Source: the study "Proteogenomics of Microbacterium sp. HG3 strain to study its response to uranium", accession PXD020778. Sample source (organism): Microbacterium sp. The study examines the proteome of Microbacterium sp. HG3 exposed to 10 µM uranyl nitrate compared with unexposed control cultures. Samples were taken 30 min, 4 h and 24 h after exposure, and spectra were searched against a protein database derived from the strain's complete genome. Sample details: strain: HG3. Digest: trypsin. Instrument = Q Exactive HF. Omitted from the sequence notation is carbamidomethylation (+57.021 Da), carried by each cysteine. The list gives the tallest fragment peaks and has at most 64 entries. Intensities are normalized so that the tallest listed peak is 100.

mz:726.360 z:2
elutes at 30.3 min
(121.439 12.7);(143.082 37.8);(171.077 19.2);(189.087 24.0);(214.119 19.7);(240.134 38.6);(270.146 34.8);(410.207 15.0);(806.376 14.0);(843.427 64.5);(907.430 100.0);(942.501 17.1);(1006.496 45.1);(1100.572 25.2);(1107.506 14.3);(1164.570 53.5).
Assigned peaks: 806.376 is y7 | 907.430 is y8 +T | 1006.496 is y9 +V | 1164.570 is y11 +GT | 189.087 is b2 +ST | 843.427 is y8-CH4SO | 942.501 is y9-CH4SO | 1100.572 is y11-CH4SO | 171.077 is b2-H2O | 270.146 is b3-H2O
Ranking:
1) STVGTVTDANAM[+15.9949]LR	probable, 90%
Modified residues: oxidation on M12
Monoisotopic mass: 1450.7086 Da
Share of listed intensity explained: 74%
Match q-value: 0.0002
Observed mass: 1450.705 Da
Residues whose order the peaks leave open: S1-T2, G4-T5, D8-R14